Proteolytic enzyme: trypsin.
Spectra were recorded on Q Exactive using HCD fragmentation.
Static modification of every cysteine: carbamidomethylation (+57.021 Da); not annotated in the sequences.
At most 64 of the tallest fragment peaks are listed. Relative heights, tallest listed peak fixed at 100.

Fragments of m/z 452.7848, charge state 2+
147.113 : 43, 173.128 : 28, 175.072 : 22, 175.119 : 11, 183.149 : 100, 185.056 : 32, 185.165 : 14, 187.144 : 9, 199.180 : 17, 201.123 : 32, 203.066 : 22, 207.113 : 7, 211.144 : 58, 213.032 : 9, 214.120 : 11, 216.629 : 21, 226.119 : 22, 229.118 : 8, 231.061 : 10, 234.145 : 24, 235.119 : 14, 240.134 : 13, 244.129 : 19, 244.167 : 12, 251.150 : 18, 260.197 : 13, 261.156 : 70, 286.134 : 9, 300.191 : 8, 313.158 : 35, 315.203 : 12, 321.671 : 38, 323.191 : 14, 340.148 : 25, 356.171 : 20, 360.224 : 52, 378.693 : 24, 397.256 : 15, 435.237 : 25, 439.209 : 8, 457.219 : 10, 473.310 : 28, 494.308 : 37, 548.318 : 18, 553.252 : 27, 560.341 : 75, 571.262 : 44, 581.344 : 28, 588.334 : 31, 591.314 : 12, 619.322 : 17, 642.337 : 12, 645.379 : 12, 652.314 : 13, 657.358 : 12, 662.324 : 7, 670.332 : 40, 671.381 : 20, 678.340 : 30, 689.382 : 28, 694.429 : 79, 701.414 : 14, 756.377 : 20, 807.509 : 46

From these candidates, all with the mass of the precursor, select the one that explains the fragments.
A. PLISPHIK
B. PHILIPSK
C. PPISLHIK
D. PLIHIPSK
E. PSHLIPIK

The peptide is PLISPHIK (A). b and y ions with a match: 9 for A, 4 for B, 6 for C, 6 for D and 7 for E.

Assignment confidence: firm, 99%
Matched peaks: a2 at 183.149; y6 at 694.429; b2 at 211.144; y7 at 807.509; y1 at 147.113; y4 at 494.308; y5 at 581.344; internal ISPH at 435.237; y3 at 397.256; b6(2+) at 323.191; y2 at 260.197